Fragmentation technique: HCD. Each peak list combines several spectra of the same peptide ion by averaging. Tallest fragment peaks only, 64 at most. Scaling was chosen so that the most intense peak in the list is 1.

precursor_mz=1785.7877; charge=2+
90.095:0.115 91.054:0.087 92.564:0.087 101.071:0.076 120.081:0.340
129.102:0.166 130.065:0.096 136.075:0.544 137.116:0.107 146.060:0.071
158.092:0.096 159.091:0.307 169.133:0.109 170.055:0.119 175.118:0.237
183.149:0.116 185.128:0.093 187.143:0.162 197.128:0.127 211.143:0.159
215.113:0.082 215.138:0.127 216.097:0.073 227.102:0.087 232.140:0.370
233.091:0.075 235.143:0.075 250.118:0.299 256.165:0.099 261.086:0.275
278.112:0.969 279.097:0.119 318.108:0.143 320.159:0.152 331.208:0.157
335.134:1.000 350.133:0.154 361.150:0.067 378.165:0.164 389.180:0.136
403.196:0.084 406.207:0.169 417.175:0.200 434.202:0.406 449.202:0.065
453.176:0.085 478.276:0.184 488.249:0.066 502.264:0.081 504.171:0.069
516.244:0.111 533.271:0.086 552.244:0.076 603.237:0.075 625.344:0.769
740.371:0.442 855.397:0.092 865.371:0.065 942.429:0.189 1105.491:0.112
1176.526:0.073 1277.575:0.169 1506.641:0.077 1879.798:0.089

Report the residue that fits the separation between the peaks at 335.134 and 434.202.
Taking the difference yields 99.068, in agreement with valine (V), residue mass 99.068.

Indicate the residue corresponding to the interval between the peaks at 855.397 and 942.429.
With a residue mass of 87.032, serine (S) matches the gap of 87.032.

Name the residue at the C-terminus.
R (arginine).

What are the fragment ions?
* 175.118 = y1
* 232.140 = y2
* 331.208 = y3
* 478.276 = y4
* 625.344 = y5
* 740.371 = y6
* 855.397 = y7
* 942.429 = y8
* 1105.491 = y9
* 1176.526 = y10
* 1277.575 = y11
* 1506.641 = y14
* 1879.798 = y17
* 278.112 = b2
* 335.134 = b3
* 434.202 = b4
* 533.271 = b5
* 158.092 = y1-NH3
* 215.113 = y2-NH3
* 261.086 = b2-NH3
* 318.108 = b3-NH3
* 417.175 = b4-NH3
* 516.244 = b5-NH3
* 865.371 = b8-NH3
* 250.118 = a2
* 406.207 = a4
* 183.149 = int LP-CO
* 185.128 = int AL
* 211.143 = int LP
* 227.102 = int PE
* 256.165 = int GVV
* 279.097 = int YD
* 320.159 = int YGV
* 350.133 = int YDA
* 378.165 = int VYD
* 449.202 = int VYDA
* 603.237 = int PEFGGD
* 120.081 = imm F
* 136.075 = imm Y

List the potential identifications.
1. NYGVVYDALGYTDM(ox)LPEFGGDTAYSDDFFVGR, 99%

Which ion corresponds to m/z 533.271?
m/z 533.271, ion b5, the first 5 residues (NYGVV), charge 1+.

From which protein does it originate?
Outer membrane porin F (ompF, P02931), residues 123 to 154.

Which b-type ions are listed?
b2, b3, b4 and b5.

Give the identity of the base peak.
Peak m/z 335.134 -> b3: the first 3 residues (NYG), charge 1+.